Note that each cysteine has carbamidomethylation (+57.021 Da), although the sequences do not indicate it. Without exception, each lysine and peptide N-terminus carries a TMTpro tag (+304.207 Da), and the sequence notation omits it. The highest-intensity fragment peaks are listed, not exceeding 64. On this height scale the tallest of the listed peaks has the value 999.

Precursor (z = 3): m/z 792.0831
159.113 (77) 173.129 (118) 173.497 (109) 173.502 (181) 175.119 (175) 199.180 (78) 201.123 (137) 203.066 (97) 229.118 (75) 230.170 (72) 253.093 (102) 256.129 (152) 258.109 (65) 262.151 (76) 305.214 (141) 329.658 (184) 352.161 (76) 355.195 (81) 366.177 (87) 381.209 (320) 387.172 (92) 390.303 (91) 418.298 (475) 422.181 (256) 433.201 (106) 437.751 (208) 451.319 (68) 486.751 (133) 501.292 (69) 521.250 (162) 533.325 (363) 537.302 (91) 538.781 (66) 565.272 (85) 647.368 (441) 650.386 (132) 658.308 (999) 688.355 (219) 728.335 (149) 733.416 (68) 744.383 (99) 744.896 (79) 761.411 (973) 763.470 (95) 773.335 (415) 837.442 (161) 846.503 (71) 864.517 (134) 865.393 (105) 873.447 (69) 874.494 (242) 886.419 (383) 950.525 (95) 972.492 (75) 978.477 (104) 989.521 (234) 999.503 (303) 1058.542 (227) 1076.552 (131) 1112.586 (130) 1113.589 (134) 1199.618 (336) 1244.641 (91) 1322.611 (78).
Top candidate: LDNNLDSVSLLIDHVCSR
Assignment confidence: 99%
PTMs: only the fixed ones | Elemental formula: C94[13C]7H169N27[15N]2O34S | Intensity explained: 70% | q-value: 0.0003 | Species: Rattus norvegicus
Peak labels:
173.129  internal SL-CO
175.119  y(1)
201.123  internal SL
203.066  internal DS
229.118  internal LD
253.093  internal DH
262.151  y(2)
305.214  cleaved tag
329.658  y(5)^2
352.161  internal DHV
366.177  internal IDH
387.172  y(6)^2
390.303  a(1)
418.298  b(1)
422.181  y(3)
521.250  y(4)
533.325  b(2)
647.368  b(3)
658.308  y(5)
733.416  a(4)
744.383  b(4)-NH3
761.411  b(4)
773.335  y(6)
846.503  a(5)
874.494  b(5)
886.419  y(7)
972.492  b(6)-NH3
989.521  b(6)
999.503  y(8)
1058.542  b(7)-H2O
1076.552  b(7)
1112.586  y(9)
1113.589  y(9) M+1
1199.618  y(10)
1244.641  b(9)-H2O

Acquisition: Sample from Rattus norvegicus. Recorded for this sample: material: whole brain. Digestion: trypsin. MS instrument: Orbitrap Fusion | fragmentation: HCD.